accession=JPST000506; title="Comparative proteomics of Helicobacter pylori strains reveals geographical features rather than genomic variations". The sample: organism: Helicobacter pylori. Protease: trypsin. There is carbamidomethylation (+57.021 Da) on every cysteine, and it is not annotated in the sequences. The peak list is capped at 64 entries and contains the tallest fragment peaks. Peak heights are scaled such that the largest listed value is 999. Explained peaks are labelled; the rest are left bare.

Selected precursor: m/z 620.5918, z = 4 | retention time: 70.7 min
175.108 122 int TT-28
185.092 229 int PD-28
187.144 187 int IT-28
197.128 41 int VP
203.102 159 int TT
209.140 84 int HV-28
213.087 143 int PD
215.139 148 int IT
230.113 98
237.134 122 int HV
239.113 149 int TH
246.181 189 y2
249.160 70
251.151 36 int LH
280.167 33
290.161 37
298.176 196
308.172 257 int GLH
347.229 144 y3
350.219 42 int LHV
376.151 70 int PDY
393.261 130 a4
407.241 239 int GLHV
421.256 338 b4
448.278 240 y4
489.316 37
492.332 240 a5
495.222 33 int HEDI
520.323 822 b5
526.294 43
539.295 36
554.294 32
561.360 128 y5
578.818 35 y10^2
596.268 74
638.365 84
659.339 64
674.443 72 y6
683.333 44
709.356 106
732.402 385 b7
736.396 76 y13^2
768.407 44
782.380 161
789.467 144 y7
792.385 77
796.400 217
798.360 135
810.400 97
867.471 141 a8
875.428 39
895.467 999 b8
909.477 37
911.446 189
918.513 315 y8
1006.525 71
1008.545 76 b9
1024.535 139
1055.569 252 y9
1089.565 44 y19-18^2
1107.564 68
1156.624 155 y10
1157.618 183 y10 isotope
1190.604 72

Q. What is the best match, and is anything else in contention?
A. LGLHVPDYITTLTHEDIITTVK 99%

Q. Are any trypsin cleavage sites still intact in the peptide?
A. Zero.

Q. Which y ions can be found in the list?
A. y2, y3, y4, y5, y6, y7, y8, y9, y10 and y13.

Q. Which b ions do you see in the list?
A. b4, b5, b7, b8 and b9.

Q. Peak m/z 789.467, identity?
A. m/z 789.467 is identified as y7, representing the last 7 residues (DIITTVK), charge 1+.